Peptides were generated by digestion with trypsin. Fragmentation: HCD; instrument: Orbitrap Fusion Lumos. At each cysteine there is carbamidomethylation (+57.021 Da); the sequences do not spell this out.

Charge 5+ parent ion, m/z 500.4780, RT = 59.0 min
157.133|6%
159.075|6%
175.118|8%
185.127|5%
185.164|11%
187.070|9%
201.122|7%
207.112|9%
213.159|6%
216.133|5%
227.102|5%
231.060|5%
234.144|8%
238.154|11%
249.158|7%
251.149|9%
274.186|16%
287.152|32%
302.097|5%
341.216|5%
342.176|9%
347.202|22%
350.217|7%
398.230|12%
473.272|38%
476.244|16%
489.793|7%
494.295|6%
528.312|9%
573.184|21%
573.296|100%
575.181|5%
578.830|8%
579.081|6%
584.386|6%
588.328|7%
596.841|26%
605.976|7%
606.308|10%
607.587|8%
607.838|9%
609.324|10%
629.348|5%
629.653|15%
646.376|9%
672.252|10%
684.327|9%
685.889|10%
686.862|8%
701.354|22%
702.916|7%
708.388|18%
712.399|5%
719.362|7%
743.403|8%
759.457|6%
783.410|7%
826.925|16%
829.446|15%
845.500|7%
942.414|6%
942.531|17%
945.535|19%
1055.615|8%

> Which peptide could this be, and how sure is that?
ADDLEHKTALLVHLLKQPEATR, near certain, 99%

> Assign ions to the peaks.
| m/z | ion |
|---|---|
| 573.30 | y5 |
| 287.15 | y5^2 |
| 596.84 | y10^2 |
| 701.35 | y6 |
| 347.20 | y3 |
| 942.53 | y8 |
| 476.24 | y4 |
| 829.45 | y7 |
| 398.23 | y10^3 |
| 185.16 | int(LV-CO) |
| 342.18 | y6-H2O^2 |
| 251.15 | int(HL) |
| 528.31 | y9^2 |
| 187.07 | b2 |
| 646.38 | y11^2 |
| 684.33 | y6-NH3 |
| 175.12 | y1 |
| 1055.62 | y9 |
| 350.22 | int(LVH) |
| 845.50 | y15^2 |
| 702.92 | y12^2 |
| 588.33 | y10-NH3^2 |
| 157.13 | int(AL-CO) |
| 759.46 | y13^2 |
| 213.16 | int(LV) |
| 159.08 | a2 |
| 185.13 | int(AL) |
| 302.10 | b3 |
| 231.06 | int(DD) |
| 227.10 | int(PE) |

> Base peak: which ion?
What appears at m/z 573.296 is y5, namely the last 5 residues (PEATR), charge 1+.

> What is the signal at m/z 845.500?
m/z 845.500 is y15^2: the last 15 residues (TALLVHLLKQPEATR), charge 2+.

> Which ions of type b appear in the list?
b2 and b3.

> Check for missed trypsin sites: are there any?
Cleavage did not occur after K7 and K16; the total is 2.